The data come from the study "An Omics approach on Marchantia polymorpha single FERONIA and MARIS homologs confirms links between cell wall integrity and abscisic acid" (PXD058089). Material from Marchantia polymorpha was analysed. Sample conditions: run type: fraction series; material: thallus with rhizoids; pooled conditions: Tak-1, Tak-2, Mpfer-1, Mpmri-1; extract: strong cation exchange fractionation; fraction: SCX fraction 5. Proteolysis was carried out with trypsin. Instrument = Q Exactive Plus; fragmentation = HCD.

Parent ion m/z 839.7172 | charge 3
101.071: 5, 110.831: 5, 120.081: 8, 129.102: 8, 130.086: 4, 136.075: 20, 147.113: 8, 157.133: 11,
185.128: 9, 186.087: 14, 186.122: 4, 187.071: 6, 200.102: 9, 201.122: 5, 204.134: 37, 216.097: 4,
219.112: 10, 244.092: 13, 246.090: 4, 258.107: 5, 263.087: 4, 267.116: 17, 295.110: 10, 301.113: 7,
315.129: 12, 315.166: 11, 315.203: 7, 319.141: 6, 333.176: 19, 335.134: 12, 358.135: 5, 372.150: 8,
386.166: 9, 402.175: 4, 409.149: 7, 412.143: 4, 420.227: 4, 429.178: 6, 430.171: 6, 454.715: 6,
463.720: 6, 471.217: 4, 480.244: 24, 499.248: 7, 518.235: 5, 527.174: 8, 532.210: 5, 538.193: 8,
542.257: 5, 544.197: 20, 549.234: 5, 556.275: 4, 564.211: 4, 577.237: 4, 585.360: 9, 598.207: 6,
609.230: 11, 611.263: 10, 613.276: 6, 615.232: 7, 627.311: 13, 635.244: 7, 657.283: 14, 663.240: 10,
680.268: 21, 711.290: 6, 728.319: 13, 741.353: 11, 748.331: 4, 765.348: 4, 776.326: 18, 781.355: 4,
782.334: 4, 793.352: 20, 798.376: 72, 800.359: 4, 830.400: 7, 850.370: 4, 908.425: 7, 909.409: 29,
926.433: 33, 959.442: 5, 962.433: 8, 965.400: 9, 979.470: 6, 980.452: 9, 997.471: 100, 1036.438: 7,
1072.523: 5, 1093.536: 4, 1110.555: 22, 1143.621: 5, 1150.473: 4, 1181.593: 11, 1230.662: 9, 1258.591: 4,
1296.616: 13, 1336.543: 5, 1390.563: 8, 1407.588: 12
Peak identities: 147.11 is y1, 204.13 is y2, 333.18 is y3, 480.24 is y4, 627.31 is y5, 741.35 is y6, 798.38 is y7, 926.43 is y8, 463.72 is y8(2+), 997.47 is y9, 1110.56 is y10, 1181.59 is y11, 1296.62 is y12, 295.11 is b2, 409.15 is b3, 538.19 is b4, 609.23 is b5, 680.27 is b6, 793.35 is b7, 850.37 is b8, 965.40 is b9, 1036.44 is b10, 1150.47 is b11, 1336.54 is b13, 1407.59 is b14, 129.10 is y1-H2O, 130.09 is y1-NH3, 186.12 is y2-H2O, 315.17 is y3-H2O, 781.36 is y7-NH3, 908.43 is y8-H2O, 909.41 is y8-NH3, 454.72 is y8-H2O(2+), 980.45 is y9-NH3, 1093.54 is y10-NH3, 663.24 is b6-NH3, 776.33 is b7-NH3, 1390.56 is b14-NH3, 267.12 is a2, 157.13 is int(AL-CO), 185.13 is int(AL), 186.09 is int(AN), 187.07 is int(DA), 200.10 is int(AQ), 216.10 is int(NE-CO), 244.09 is int(NE), 246.09 is int(MN), 258.11 is int(ADA), 301.11 is int(DAN), 315.13 is int(NEA), 319.14 is int(GNF), 358.14 is int(GDAN), 372.15 is int(DANA), 386.17 is int(NEAA), 101.07 is immonium Q, 120.08 is immonium F, 136.08 is immonium Y
Peptide call: YMNEAALGDANADAIAQGNFFEGK
Confidence: 0.99
Formula: C109H161N29O38S; Monoisotopic mass: 2516.1278 Da; Explained intensity: 74%; Bond coverage: 22 of 23; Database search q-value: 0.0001; Species: Marchantia polymorpha; Precursor neutral mass: 2516.130 Da